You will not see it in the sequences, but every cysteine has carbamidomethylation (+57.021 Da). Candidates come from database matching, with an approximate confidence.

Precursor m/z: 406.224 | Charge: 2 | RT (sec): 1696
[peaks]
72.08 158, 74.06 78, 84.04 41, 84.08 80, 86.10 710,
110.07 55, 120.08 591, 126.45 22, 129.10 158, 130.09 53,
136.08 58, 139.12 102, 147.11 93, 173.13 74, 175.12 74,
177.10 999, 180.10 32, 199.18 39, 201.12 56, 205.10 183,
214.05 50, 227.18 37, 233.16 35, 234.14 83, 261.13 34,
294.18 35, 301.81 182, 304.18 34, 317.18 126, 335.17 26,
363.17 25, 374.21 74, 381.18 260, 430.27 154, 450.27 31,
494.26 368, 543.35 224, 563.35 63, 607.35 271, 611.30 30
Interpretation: GFIIM(ox)SK (confident, 99%)
PTMs: oxidation on M5
Elemental formula: C37H62N8O10S
Calculated monoisotopic mass: 810.4310 Da
Matched intensity: 78%
Bond coverage: 5 of 6
Source protein: Glutamate decarboxylase (SMACR_12755, A0A8S8ZNC3)
Residues: 386-392
Taxon: Sordaria macrospora
Peptide ends: one end was not made by the enzyme
Residues whose order the peaks leave open: G1-F2
Fragment assignments: 84.08 = imm K-NH3; 86.10 = imm L/I; 120.08 = imm F; 129.10 = y1-H2O; 130.09 = y1-NH3; 147.11 = y1; 177.10 = a2; 199.18 = internal-II-CO; 205.10 = b2; 227.18 = internal-II; 234.14 = y2; 261.13 = internal-IM(ox); 304.18 = y5++; 317.18 = y3-CH4SO; 363.17 = y3-H2O; 381.18 = y3; 430.27 = y4-CH4SO; 494.26 = y4; 543.35 = y5-CH4SO; 607.35 = y5

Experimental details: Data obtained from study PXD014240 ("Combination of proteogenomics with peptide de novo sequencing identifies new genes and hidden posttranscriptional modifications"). This one is from Sordaria macrospora. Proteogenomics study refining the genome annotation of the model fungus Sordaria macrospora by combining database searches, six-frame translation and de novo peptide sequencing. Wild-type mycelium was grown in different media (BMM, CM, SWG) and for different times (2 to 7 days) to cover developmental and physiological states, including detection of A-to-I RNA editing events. The sample: strain: R19027 (wild type); genotype: wild type; genome: PRJNA391581; material: mycelium; time: 7 days; medium: BMM liquid medium; method: trypsin digestion, pH 8. Proteins were subjected to digestion with trypsin.